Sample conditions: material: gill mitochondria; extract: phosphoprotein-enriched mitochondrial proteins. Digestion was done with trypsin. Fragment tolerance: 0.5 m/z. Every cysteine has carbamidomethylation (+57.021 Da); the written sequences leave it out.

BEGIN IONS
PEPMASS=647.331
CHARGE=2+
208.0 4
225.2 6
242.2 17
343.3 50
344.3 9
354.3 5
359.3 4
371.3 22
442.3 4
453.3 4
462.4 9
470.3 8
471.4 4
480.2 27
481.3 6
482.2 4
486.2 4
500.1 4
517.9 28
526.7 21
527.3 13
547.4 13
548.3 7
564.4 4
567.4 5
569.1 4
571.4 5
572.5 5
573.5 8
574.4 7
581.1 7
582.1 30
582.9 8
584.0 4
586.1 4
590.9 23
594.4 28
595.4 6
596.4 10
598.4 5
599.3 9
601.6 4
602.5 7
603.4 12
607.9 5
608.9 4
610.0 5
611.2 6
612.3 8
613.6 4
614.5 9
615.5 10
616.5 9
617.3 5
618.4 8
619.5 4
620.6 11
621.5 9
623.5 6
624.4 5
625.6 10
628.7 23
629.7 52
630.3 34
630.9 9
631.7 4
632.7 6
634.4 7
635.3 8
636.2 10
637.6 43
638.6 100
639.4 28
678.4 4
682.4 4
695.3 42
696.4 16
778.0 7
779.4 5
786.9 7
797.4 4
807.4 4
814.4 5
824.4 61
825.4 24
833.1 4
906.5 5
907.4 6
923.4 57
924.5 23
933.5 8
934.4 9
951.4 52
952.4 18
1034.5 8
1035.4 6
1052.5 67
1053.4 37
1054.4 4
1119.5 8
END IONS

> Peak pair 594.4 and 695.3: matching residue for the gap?
Gap: 100.9 | Match: threonine (T) | Residue mass: 101.0

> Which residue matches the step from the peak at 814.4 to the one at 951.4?
Measured gap 137.0 versus residue mass 137.1: a match to histidine (H).

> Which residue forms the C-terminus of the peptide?
Arginine, i.e. R.

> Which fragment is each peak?
480.2 y4 | 594.4 y5 | 695.3 y6 | 824.4 y7 | 923.4 y8 | 462.4 y8 2+ | 1052.5 y9 | 526.7 y9 2+ | 590.9 y10 2+ | 242.2 b2 | 371.3 b3 | 470.3 b4 | 599.3 b5 | 814.4 b7 | 951.4 b8 | 1119.5 b10 | 678.4 y6-NH3 | 807.4 y7-NH3 | 906.5 y8-NH3 | 1034.5 y9-H2O | 517.9 y9-H2O 2+ | 225.2 b2-NH3 | 354.3 b3-NH3 | 682.4 b6-H2O | 797.4 b7-NH3 | 933.5 b8-H2O | 934.4 b8-NH3 | 442.3 a4 | 343.3 y3 or a3 | 638.6 precursor-H2O 2+ | 481.3 y4 M+1 | 595.4 y5 M+1 | 696.4 y6 M+1 | 825.4 y7 M+1 | 924.5 y8 M+1 | 952.4 b8 M+1 | 1053.4 y9 M+1

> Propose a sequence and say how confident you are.
LQEVETNHPAR (prob. 99%)

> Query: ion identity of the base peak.
The peak at m/z 638.6 is assigned to precursor-H2O 2+, which represents the whole peptide after loss of water.